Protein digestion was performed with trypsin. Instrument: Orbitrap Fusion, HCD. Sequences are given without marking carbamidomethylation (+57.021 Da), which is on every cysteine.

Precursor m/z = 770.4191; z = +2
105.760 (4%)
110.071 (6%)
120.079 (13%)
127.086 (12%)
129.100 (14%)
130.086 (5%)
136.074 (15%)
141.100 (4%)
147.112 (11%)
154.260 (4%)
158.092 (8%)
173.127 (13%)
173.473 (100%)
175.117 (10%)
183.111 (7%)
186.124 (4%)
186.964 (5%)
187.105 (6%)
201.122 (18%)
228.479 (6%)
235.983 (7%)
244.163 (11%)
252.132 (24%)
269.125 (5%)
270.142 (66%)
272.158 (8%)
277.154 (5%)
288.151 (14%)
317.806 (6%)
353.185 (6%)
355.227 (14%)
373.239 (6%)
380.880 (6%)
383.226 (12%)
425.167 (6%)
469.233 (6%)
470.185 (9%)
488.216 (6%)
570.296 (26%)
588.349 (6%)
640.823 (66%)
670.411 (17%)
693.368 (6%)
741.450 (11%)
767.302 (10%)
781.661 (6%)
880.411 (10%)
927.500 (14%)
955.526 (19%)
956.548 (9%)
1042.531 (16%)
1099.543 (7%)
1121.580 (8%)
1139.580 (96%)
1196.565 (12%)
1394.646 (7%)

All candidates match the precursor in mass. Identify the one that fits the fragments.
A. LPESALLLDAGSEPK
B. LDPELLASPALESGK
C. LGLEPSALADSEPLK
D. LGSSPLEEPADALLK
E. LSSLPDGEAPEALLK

E, that is, LSSLPDGEAPEALLK.

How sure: 99%
Labelled peaks:
| m/z | ion |
|---|---|
| 129.10 | y1-H2O+ |
| 130.09 | y1-NH3+ |
| 147.11 | y1+ |
| 173.13 | a2+ |
| 183.11 | b2-H2O+ |
| 201.12 | b2+ |
| 270.14 | b3-H2O+ |
| 288.15 | b3+ |
| 383.23 | b4-H2O+ |
| 470.19 | internal PDGEA |
| 570.30 | y11++ |
| 670.41 | y6+ |
| 741.45 | y7+ |
| 927.50 | y9+ |
| 1042.53 | y10+ |
| 1121.58 | y11-H2O+ |
| 1139.58 | y11+ |